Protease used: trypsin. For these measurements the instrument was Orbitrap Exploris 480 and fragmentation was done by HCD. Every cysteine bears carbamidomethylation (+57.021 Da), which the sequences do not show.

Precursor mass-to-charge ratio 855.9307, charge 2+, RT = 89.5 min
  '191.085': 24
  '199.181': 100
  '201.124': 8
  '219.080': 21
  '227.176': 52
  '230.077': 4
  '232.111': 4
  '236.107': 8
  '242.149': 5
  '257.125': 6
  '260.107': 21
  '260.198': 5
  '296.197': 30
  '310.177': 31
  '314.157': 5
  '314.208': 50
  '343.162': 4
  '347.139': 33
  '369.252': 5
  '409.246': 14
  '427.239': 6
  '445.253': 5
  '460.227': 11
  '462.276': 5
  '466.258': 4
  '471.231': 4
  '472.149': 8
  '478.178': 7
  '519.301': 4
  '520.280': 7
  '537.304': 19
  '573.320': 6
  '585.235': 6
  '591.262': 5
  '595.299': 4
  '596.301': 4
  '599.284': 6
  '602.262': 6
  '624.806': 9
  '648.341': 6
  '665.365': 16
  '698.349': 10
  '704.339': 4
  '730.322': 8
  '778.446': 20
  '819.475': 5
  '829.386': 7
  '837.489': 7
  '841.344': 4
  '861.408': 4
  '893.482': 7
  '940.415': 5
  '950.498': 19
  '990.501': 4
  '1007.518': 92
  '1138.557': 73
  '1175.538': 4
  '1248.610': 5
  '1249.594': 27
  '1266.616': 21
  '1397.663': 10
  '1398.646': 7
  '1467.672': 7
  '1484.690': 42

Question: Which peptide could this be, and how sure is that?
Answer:
1) IISMQMGGDLQQVYK [almost certain, 99%]

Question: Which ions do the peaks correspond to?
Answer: y2 310.177 | y3 409.246 | y4 537.304 | y5 665.365 | y6 778.446 | y7 893.482 | y8 950.498 | y9 1007.518 | y10 1138.557 | y11 1266.616 | y12 1397.663 | y13 1484.690 | b2 227.176 | b3 314.208 | b4 445.253 | y4-NH3 520.280 | y5-NH3 648.341 | y11-H2O 1248.610 | y11-NH3 1249.594 | y11-H2O(2+) 624.806 | y13-NH3 1467.672 | b3-H2O 296.197 | b4-H2O 427.239 | a2 199.181 | internal-SM-CO 191.085 | internal-IS 201.124 | internal-SM 219.080 | internal-GGD 230.077 | internal-MQ-CO 232.111 | internal-LQ 242.149 | internal-QQ 257.125 | internal-MQ 260.107 | internal-GGDL 343.162 | internal-SMQ 347.139 | internal-ISMQ 460.227 | internal-SMQM 478.178